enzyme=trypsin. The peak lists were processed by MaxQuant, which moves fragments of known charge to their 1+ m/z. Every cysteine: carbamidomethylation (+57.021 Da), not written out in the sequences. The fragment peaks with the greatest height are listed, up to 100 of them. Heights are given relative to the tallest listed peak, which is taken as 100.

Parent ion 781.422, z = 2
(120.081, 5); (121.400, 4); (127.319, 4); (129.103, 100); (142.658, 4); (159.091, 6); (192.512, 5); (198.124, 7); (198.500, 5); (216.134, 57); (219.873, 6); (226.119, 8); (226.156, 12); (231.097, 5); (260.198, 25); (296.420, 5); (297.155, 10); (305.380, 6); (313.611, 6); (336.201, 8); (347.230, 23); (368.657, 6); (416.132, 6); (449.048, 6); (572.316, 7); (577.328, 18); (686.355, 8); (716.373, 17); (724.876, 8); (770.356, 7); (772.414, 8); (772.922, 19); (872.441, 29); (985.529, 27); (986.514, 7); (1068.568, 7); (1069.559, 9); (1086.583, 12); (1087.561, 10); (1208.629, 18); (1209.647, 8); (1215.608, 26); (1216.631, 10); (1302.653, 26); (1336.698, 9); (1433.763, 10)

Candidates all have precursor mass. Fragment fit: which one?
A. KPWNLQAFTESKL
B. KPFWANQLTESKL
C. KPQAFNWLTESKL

KPQAFNWLTESKL (C). b and y ion matches: 10 for A, 11 for B and 14 for C.

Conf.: 99%
Explained peaks: 216.134 (int(SK)), 872.441 (b(7)), 985.529 (b(8)), 1302.653 (b(11)), 1215.608 (b(10)), 260.198 (y(2)), 347.230 (y(3)), 772.922 (precursor-NH3²⁺), 577.328 (y(5)), 1208.629 (y(10)), 226.156 (b(2)), 1086.583 (b(9)), 297.155 (int(PQA)), 1433.763 (y(12)), 1069.559 (b(9)-NH3), 1336.698 (y(11)), 772.414 (precursor-H2O²⁺), 226.119 (int(PQ)), 336.201 (b(3)-H2O), 686.355 (b(6)), 572.316 (b(5)), 198.124 (int(PQ-CO)), 1068.568 (b(9)-H2O), 159.091 (imm(W)), 231.097 (int(TE)), 120.081 (imm(F))